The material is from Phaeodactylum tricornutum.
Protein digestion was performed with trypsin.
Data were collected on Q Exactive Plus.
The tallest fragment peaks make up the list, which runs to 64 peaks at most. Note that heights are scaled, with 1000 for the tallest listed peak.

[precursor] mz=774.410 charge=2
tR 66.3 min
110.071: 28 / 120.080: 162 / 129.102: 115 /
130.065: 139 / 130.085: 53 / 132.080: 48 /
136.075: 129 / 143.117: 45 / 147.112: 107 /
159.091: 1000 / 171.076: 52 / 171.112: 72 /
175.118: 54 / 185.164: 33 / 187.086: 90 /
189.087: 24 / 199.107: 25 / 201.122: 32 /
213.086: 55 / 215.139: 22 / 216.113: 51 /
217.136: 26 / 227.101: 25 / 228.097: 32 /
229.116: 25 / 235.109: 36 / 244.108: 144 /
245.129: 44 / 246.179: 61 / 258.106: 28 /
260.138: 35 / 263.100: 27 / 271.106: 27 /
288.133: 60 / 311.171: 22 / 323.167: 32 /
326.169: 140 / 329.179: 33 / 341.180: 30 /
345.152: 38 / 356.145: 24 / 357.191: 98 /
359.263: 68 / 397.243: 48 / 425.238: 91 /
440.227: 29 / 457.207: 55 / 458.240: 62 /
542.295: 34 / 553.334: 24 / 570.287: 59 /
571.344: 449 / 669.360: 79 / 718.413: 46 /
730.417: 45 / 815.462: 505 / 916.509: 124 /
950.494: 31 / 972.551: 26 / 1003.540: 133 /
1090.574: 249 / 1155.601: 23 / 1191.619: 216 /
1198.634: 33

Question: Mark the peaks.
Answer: 147.112: y1 +K, 246.179: y2 +V, 359.263: y3 +L, 571.344: y5 +PD, 718.413: y6 +F, 815.462: y7 +P, 916.509: y8 +T, 1003.540: y9 +S, 1090.574: y10 +S, 1191.619: y11 +T, 171.112: b2 +LG, 357.191: b3 +W, 458.240: b4 +T, 129.102: y1-H2O, 130.085: y1-NH3, 553.334: y5-H2O, 440.227: b4-H2O, 143.117: a2, 171.076: int. TS-H2O, 189.087: int. TS, 199.107: int. TP, 201.122: int. DL-CO, 213.086: int. PD, 216.113: int. GW-CO, 229.116: int. DL, 244.108: int. GW, 245.129: int. PF, 260.138: int. WT-CO, 288.133: int. WT, 326.169: int. PDL, 345.152: int. GWT, 425.238: int. PDLV, 457.207: int. PFPD, 570.287: int. PFPDL, 669.360: int. PFPDLV, 120.080: Imm-F, 159.091: Imm-W

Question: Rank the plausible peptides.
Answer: LGWTSSTPFPDLVK
Posterior probability: 0.99

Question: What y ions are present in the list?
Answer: y1, y2, y3, y5, y6, y7, y8, y9, y10 and y11.

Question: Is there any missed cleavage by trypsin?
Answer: Zero.

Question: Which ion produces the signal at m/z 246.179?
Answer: m/z: 246.179 | Ion: y2 | Description: the last 2 residues (VK), charge 1+